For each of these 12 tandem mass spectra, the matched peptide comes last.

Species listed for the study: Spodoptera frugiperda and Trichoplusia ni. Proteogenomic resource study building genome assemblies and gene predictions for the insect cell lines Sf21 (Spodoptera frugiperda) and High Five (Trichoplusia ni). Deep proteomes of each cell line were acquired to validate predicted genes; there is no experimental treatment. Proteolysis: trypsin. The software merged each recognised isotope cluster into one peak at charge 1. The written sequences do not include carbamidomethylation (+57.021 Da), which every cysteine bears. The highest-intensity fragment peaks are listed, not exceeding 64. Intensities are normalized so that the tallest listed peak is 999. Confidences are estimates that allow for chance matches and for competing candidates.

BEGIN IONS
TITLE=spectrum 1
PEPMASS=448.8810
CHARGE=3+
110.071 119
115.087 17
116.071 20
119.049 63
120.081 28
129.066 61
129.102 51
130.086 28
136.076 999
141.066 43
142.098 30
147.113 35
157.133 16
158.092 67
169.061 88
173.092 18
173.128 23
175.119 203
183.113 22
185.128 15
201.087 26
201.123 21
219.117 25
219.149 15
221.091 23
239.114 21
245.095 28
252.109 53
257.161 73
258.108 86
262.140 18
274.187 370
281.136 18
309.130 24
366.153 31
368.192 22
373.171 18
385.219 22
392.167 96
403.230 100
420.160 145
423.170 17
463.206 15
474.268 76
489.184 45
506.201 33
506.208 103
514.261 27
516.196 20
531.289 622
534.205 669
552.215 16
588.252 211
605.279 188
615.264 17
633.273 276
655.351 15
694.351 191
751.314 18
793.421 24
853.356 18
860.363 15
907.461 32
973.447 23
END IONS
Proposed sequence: EGGGHNVYGAEVR
Posterior probability: 99%
Could also be: none
Modified residues: none
Matched intensity: 76%
From protein: Glutathione synthetase (LOC118277326, A0A9R0DSG3)
Residues: 403-415
Taxon: Spodoptera frugiperda
What each peak is: 110.071 imm(H); 129.066 int GA; 136.076 imm(Y); 158.092 y1-NH3; 169.061 b2-H2O; 173.092 int AE-CO; 175.119 y1; 201.087 int AE; 221.091 int YG; 252.109 int HN; 257.161 y2-NH3; 258.108 int GAE; 274.187 y2; 309.130 int GHN; 366.153 int GGHN; 385.219 y3-H2O; 403.230 y3; 420.160 b5-H2O; 474.268 y4; 514.261 y5-NH3; 531.289 y5; 534.205 b6-H2O; 552.215 b6; 633.273 b7-H2O; 694.351 y6; 793.421 y7; 853.356 b9-H2O; 907.461 y8

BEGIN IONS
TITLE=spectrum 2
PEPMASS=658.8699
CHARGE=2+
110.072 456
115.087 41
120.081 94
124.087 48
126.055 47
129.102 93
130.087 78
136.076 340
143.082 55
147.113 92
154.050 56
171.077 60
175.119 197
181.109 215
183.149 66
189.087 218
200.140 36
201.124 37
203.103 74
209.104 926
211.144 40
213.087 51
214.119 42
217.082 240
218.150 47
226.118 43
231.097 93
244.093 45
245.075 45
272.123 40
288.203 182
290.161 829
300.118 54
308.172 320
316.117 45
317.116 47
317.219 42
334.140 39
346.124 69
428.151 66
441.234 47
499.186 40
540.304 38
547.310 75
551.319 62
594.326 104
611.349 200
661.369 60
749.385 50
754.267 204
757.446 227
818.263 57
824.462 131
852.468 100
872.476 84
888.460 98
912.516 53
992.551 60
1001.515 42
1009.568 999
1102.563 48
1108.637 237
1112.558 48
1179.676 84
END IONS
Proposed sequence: HAVPTSLPPELR
Posterior probability: 99%
Could also be: none
Modified residues: none
Matched intensity: 60%
What each peak is: 110.072 imm(H); 171.077 int TS-H2O; 175.119 y1; 181.109 a2; 183.149 int LP-CO; 189.087 int TS; 201.124 int SL; 209.104 b2; 211.144 int LP; 288.203 y2; 290.161 b3-H2O; 308.172 b3; 594.326 y5-NH3; 611.349 y5; 912.516 y8; 992.551 y9-NH3; 1009.568 y9; 1108.637 y10; 1179.676 y11

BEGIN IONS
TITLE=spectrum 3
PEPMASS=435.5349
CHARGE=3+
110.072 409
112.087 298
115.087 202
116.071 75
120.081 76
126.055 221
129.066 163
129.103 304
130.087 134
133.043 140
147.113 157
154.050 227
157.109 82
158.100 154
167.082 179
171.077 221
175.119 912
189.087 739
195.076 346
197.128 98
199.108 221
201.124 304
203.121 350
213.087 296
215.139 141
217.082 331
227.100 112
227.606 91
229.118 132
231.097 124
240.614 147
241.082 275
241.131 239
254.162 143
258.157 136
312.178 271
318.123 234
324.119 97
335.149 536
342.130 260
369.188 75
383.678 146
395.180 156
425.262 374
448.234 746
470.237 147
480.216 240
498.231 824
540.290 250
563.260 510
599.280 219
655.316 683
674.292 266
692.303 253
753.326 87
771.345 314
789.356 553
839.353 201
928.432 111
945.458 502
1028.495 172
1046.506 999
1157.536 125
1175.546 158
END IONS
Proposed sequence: EETRPEDLCR
Posterior probability: 99%
Could also be: none
Modified residues: only the fixed ones
Matched intensity: 55%
What each peak is: 112.087 imm(R-NH3); 133.043 imm(C(cam)); 157.109 y1-H2O; 175.119 y1; 199.108 int PE-CO; 201.124 int DL-CO; 227.100 int PE; 229.118 int DL; 231.097 a2; 241.082 b2-H2O; 254.162 int RP; 258.157 int TR; 318.123 y2-NH3; 335.149 y2; 342.130 b3-H2O; 395.180 y6++; 448.234 y3; 498.231 b4-H2O; 563.260 y4; 674.292 y5-H2O; 692.303 y5; 771.345 y6-H2O; 789.356 y6; 839.353 b7-H2O; 928.432 y7-NH3; 945.458 y7; 1028.495 y8-H2O; 1046.506 y8; 1157.536 y9-H2O; 1175.546 y9

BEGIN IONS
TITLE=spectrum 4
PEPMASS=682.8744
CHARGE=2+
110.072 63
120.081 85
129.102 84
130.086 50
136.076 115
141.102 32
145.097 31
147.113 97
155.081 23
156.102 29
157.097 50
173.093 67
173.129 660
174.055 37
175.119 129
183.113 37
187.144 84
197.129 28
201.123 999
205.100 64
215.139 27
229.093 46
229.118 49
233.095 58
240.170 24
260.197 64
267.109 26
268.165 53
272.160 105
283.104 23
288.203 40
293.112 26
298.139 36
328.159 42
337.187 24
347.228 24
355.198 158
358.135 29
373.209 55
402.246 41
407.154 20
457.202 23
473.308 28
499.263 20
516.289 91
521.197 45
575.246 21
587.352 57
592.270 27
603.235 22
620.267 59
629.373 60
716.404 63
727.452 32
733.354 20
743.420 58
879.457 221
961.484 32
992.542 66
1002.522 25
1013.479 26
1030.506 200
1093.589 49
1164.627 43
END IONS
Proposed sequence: SLATIYENNVLK
Posterior probability: 99%
Could also be: none
Modified residues: none
Matched intensity: 67%
What each peak is: 129.102 y1-H2O; 130.086 y1-NH3; 136.076 imm(Y); 145.097 int AT-CO; 147.113 y1; 155.081 int AT-H2O; 173.093 int AT; 173.129 a2; 183.113 b2-H2O; 187.144 int TI-CO; 197.129 int TI-H2O; 201.123 b2; 215.139 int TI; 229.093 int NN; 260.197 y2; 272.160 b3; 293.112 int YE; 328.159 int NNV; 355.198 b4-H2O; 358.135 int ENN; 373.209 b4; 407.154 int YEN; 457.202 int ENNV; 473.308 y4; 521.197 int YENN; 587.352 y5; 879.457 y7; 992.542 y8; 1093.589 y9; 1164.627 y10

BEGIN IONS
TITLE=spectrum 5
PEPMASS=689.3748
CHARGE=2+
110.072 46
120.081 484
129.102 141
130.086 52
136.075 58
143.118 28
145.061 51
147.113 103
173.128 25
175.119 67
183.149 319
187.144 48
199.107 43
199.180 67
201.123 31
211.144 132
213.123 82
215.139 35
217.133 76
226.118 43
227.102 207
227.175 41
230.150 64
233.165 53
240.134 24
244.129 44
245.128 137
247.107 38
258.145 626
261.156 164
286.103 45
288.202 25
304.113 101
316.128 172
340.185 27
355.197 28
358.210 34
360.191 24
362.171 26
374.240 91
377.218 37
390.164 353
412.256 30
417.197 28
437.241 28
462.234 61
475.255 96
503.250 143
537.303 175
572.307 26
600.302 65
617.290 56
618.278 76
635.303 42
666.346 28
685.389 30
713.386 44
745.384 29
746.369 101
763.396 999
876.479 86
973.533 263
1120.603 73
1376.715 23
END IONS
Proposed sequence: SGIFPIPEYLNK
Posterior probability: 99%
Could also be: none
Modified residues: none
Matched intensity: 78%
What each peak is: 120.081 imm(F); 129.102 y1-H2O; 130.086 y1-NH3; 136.075 imm(Y); 145.061 b2; 147.113 y1; 183.149 int PI-CO; 199.107 int PE-CO; 211.144 int PI; 217.133 int FP-CO; 227.102 int PE; 230.150 a3; 240.134 b3-H2O; 244.129 y2-NH3; 245.128 int FP; 258.145 b3; 261.156 y2; 340.185 int IPE; 358.210 int IFP; 374.240 y3; 390.164 int PEY; 437.241 int PIPE; 503.250 int IPEY; 537.303 y4; 600.302 int PIPEY; 617.290 int PEYLN; 666.346 y5; 713.386 int PIPEYL; 745.384 y6-H2O; 746.369 y6-NH3; 763.396 y6; 876.479 y7; 973.533 y8; 1120.603 y9

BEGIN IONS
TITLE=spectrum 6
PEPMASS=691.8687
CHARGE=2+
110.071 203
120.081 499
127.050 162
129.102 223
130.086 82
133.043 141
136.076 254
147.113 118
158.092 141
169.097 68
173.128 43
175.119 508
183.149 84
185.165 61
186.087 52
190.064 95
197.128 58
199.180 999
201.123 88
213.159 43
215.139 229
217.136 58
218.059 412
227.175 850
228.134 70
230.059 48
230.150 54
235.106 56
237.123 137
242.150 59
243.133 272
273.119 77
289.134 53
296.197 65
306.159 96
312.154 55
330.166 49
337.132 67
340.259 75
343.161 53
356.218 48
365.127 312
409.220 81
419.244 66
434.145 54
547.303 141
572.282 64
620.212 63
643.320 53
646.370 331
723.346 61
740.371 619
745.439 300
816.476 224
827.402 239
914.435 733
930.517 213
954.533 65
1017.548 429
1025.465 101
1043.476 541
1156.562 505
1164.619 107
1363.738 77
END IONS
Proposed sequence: LLLESSPAYSFR
Posterior probability: 99%
Could also be: none
Modified residues: none
Matched intensity: 59%
What each peak is: 120.081 imm(F); 136.076 imm(Y); 158.092 y1-NH3; 169.097 int PA; 175.119 y1; 199.180 a2; 215.139 int LE-CO; 227.175 b2; 235.106 int AY; 243.133 int LE; 312.154 int LES-H2O; 330.166 int LES; 340.259 b3; 343.161 int SSPA; 356.218 int LLE; 409.220 y3; 572.282 y4; 643.320 y5; 723.346 y6-NH3; 740.371 y6; 827.402 y7; 914.435 y8; 1025.465 y9-H2O; 1043.476 y9; 1156.562 y10

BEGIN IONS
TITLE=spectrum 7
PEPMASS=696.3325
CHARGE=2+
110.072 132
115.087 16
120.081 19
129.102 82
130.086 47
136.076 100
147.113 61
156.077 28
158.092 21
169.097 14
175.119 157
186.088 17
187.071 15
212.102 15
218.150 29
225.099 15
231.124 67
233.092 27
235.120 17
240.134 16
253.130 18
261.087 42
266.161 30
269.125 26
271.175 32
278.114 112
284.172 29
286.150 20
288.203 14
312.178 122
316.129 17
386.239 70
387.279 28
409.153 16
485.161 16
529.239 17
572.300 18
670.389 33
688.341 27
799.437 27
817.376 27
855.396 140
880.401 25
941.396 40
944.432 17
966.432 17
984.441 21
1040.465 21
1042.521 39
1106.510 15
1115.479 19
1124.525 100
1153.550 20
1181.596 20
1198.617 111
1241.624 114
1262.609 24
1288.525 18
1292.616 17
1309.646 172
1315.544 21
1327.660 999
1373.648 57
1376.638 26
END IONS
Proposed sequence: ERNEEAM[+15.9949]EVLR
Posterior probability: 90%
Could also be: none
Modified residues: oxidation on M7
Matched intensity: 15%
What each peak is: 158.092 y1-NH3; 175.119 y1; 269.125 b2-NH3; 271.175 y2-NH3; 286.150 b2; 288.203 y2; 529.239 b4; 670.389 y6-CH4SO; 941.396 b8-CH4SO; 1040.465 b9-CH4SO; 1106.510 y9; 1153.550 b10-CH4SO; 1198.617 y10-CH4SO; 1262.609 y10

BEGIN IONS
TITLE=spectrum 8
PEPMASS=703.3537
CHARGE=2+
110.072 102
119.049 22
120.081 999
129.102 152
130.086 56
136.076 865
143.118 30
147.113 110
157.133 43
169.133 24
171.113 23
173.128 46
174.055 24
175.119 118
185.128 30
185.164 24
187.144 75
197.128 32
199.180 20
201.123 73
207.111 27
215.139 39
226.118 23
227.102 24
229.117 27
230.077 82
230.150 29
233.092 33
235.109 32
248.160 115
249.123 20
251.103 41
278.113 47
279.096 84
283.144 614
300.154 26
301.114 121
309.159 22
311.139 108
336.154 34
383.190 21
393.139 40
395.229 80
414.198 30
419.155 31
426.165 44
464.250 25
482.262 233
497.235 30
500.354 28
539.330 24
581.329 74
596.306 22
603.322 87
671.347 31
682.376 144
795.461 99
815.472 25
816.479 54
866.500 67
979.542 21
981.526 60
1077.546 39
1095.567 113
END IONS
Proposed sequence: FYNDALTVSFTK
Posterior probability: 99%
Could also be: none
Modified residues: none
Matched intensity: 81%
What each peak is: 120.081 imm(F); 129.102 y1-H2O; 130.086 y1-NH3; 136.076 imm(Y); 147.113 y1; 157.133 int AL-CO; 173.128 int TV-CO; 185.128 int AL; 187.144 int LT-CO; 197.128 int LT-H2O; 201.123 int TV; 207.111 int SF-CO; 215.139 int LT; 230.077 int ND; 230.150 y2-H2O; 235.109 int SF; 248.160 y2; 249.123 int FT; 278.113 int YN; 283.144 a2; 300.154 int DAL; 301.114 int NDA; 311.139 b2; 336.154 int SFT; 393.139 int YND; 395.229 y3; 414.198 int NDAL; 464.250 y4-H2O; 482.262 y4; 581.329 y5; 682.376 y6; 795.461 y7; 866.500 y8; 981.526 y9; 1095.567 y10

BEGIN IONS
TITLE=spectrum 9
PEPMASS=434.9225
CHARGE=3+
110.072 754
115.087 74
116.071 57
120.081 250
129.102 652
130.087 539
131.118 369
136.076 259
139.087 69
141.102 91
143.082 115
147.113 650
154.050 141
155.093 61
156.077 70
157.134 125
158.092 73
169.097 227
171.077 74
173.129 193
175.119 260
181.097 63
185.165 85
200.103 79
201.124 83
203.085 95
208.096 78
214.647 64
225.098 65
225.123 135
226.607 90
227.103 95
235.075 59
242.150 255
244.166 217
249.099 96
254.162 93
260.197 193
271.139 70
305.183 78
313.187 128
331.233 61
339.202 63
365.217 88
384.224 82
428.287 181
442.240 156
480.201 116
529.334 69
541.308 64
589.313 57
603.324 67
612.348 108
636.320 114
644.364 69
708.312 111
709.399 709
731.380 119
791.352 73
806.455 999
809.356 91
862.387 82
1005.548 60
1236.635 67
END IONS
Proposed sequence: LQAAIPPAVHSAK
Posterior probability: 99%
Could also be: none
Modified residues: none
Matched intensity: 58%
What each peak is: 110.072 imm(H); 115.087 int AA-CO; 129.102 y1-H2O; 130.087 y1-NH3; 141.102 int PA-CO; 143.082 int AA; 147.113 y1; 169.097 int PA; 200.103 int QA; 201.124 y2-NH3; 225.098 int HS; 225.123 b2-NH3; 242.150 b2; 271.139 int QAA; 305.183 y3; 313.187 b3; 365.217 int PPAV; 384.224 b4; 442.240 y4; 541.308 y5; 589.313 int PPAVHS; 612.348 y6; 709.399 y7; 806.455 y8

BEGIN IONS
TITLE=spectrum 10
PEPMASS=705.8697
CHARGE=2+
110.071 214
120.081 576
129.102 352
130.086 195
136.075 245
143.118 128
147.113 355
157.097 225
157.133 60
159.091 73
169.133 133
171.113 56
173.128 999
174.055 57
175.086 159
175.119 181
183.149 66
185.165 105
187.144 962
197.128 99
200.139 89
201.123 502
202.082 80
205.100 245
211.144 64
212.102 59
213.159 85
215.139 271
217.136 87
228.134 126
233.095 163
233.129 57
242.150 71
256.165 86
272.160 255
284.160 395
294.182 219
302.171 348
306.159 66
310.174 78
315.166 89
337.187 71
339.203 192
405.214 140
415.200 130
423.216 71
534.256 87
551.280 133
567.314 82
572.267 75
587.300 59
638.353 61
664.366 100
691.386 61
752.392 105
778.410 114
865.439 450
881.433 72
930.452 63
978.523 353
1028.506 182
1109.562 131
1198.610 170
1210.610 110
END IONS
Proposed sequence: SLTMLSNLQEFK
Posterior probability: 99%
Could also be: none
Modified residues: none
Matched intensity: 67%
From protein: Leucine-rich repeat neuronal protein 1 (LOC118270925, A0A9R0D6Y4)
Residues: 338-349
Taxon: Spodoptera frugiperda
What each peak is: 120.081 imm(F); 129.102 y1-H2O; 130.086 y1-NH3; 147.113 y1; 173.128 a2; 187.144 int LT-CO; 197.128 int LT-H2O; 200.139 int NL-CO; 201.123 b2; 202.082 int SN; 205.100 int TM-CO; 215.139 int LT; 228.134 int NL; 233.095 int TM; 242.150 int LQ; 284.160 b3-H2O; 294.182 y2; 302.171 b3; 315.166 int LSN; 405.214 y3-H2O; 415.200 b4-H2O; 534.256 y4-NH3; 551.280 y4; 664.366 y5; 778.410 y6; 865.439 y7; 978.523 y8; 1109.562 y9; 1210.610 y10

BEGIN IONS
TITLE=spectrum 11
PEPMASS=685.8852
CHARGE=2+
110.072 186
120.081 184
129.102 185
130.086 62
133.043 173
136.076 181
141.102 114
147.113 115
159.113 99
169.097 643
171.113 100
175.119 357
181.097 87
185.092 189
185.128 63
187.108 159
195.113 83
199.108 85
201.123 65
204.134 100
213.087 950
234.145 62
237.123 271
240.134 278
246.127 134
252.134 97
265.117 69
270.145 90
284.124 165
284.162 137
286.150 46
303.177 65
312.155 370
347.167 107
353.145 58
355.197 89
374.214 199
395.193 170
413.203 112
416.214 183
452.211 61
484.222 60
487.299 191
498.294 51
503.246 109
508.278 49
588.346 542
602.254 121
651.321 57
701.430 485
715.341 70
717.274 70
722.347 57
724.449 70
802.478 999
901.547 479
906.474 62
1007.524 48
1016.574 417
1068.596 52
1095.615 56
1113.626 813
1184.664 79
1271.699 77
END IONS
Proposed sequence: VSAPDVTLTLAQR
Posterior probability: 99%
Could also be: none
Modified residues: none
Matched intensity: 68%
From protein: Dynactin subunit 4 (LOC118268469, A0A9R0F506)
Residues: 391-403
Taxon: Spodoptera frugiperda
What each peak is: 159.113 a2; 169.097 b2-H2O; 175.119 y1; 185.092 int PD-CO; 185.128 int LA; 187.108 b2; 201.123 int VT; 213.087 int PD; 240.134 b3-H2O; 284.124 int APD; 286.150 y2-NH3; 303.177 y2; 312.155 int PDV; 355.197 b4; 374.214 y3; 413.203 int PDVT; 452.211 b5-H2O; 487.299 y4; 588.346 y5; 701.430 y6; 802.478 y7; 901.547 y8; 1016.574 y9; 1068.596 b11; 1095.615 y10-H2O; 1113.626 y10; 1184.664 y11; 1271.699 y12

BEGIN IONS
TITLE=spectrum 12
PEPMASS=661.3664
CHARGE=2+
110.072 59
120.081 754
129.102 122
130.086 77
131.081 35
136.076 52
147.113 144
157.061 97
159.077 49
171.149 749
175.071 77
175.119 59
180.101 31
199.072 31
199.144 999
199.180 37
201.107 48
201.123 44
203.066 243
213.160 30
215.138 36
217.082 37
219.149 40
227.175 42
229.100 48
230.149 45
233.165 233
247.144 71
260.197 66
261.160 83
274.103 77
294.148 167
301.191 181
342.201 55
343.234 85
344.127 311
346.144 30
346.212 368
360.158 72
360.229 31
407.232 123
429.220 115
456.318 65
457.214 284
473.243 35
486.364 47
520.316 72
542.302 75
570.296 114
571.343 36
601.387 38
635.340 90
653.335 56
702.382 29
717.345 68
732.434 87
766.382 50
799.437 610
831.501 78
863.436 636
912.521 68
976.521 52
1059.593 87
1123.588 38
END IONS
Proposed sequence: VVFLPMDILM[+15.9949]K
Posterior probability: 99%
Could also be: none
Modified residues: oxidation on M10
Matched intensity: 79%
What each peak is: 120.081 imm(F); 129.102 y1-H2O; 130.086 y1-NH3; 147.113 y1; 171.149 a2; 199.144 b2; 199.180 int IL-CO; 201.107 int PM-CO; 219.149 int VF-CO; 227.175 int IL; 229.100 int PM; 230.149 y2-CH4SO; 233.165 int FL-CO; 247.144 int VF; 261.160 int FL; 294.148 y2; 342.201 int DIL; 343.234 y3-CH4SO; 344.127 int PMD; 346.212 b3; 360.158 int MDI; 360.229 int VFL; 407.232 y3; 456.318 y4-CH4SO; 457.214 int LPMD; 473.243 int MDIL; 520.316 y4; 570.296 int PMDIL; 571.343 y5-CH4SO; 635.340 y5; 702.382 y6-CH4SO; 766.382 y6; 799.437 y7-CH4SO; 863.436 y7; 912.521 y8-CH4SO; 976.521 y8; 1059.593 y9-CH4SO; 1123.588 y9